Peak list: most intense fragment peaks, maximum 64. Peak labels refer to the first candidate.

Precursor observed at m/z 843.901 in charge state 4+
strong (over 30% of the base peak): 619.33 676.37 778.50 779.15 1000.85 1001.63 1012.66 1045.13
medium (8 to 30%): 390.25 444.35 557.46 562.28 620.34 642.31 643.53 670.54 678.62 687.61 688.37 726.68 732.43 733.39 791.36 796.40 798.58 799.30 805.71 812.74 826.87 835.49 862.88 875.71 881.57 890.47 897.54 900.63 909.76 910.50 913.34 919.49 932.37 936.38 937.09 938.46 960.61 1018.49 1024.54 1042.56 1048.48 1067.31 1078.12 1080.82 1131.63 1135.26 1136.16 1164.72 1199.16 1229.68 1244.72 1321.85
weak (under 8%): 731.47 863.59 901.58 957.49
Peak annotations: 390.25 y4; 562.28 y6; 619.33 y7; 732.43 y8; 960.61 y10; 687.61 y15^2; 909.76 y19^2; 726.68 b5; 778.50 b13^2; 826.87 b14^2; 936.38 b16^2; 1000.85 b17^2; 1135.26 b20^2; 620.34 y7+i; 733.39 y8+i
First choice: [TMT6plex]-LQAALDDEEAGGRPAM[Oxidation]EPGN[Deamidated]GSLDLGGDSAGR
Assignment confidence: outside chance
Alternatives: [TMT6plex]-LQ[Deamidated]AALDDEEAGGRPAM[Oxidation]EPGNGSLDLGGDSAGR - outside chance
Positional isomers that this scan does not fully resolve.
Observed mass: 3371.575 Da

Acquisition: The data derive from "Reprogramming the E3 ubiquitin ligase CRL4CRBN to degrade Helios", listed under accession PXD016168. Taxon: Homo sapiens. Conditions of this sample: run type: fraction series; strain: Jurkat; material: cells; health: T-cell acute lymphoblastic leukemia cell line; time: 4 hours; tmt channels: vehicle (DMSO) x3, ALV1 1 µM, ALV2 1 µM; fraction: 16. The peptides result from digestion with trypsin. Which instrument and fragmentation? Orbitrap Fusion Lumos and CID. Fragment masses are of low resolution, good to about 0.5 m/z.